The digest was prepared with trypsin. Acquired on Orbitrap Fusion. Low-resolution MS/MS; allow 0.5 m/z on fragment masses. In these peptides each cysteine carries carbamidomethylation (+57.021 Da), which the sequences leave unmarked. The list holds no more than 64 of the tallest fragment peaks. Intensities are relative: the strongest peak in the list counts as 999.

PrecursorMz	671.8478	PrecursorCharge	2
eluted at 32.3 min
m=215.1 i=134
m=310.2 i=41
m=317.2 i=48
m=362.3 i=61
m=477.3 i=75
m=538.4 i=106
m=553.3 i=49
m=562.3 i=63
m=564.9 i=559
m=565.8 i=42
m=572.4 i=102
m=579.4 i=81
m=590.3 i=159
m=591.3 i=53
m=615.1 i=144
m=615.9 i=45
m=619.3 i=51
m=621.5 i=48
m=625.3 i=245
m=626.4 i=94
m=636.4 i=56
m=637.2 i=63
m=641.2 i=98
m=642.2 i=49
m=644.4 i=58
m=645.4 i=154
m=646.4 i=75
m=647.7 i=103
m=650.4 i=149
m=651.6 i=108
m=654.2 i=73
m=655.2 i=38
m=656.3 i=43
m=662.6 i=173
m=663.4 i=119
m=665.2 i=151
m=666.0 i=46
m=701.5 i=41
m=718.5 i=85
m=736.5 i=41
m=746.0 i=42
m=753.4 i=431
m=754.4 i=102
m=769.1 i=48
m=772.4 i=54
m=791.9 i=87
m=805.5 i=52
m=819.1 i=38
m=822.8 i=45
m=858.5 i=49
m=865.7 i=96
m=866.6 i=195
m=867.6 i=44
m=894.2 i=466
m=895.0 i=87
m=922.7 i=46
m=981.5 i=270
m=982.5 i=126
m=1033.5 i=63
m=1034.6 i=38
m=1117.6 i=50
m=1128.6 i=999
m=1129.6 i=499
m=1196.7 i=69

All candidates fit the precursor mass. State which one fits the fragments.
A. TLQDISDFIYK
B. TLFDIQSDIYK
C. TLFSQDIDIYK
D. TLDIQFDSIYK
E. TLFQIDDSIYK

B, peptide TLFDIQSDIYK. In terms of matched b and y ions, the counts are 8 for A, 17 for B, 13 for C, 10 for D and 11 for E.

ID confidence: 0.99
Labelled peaks:
  215.1 b2
  310.2 y2
  362.3 b3
  477.3 b4
  538.4 y4
  562.3 a5
  564.9 y9^2
  572.4 b5-18
  590.3 b5
  591.3 b5 M+1
  621.5 y10^2
  625.3 y5
  626.4 y5 M+1
  662.6 precursor-18^2
  701.5 b6-17
  718.5 b6
  753.4 y6
  754.4 y6 M+1
  805.5 b7
  866.6 y7
  867.6 y7 M+1
  981.5 y8
  982.5 y8 M+1
  1033.5 b9
  1034.6 b9 M+1
  1128.6 y9
  1129.6 y9 M+1
  1196.7 b10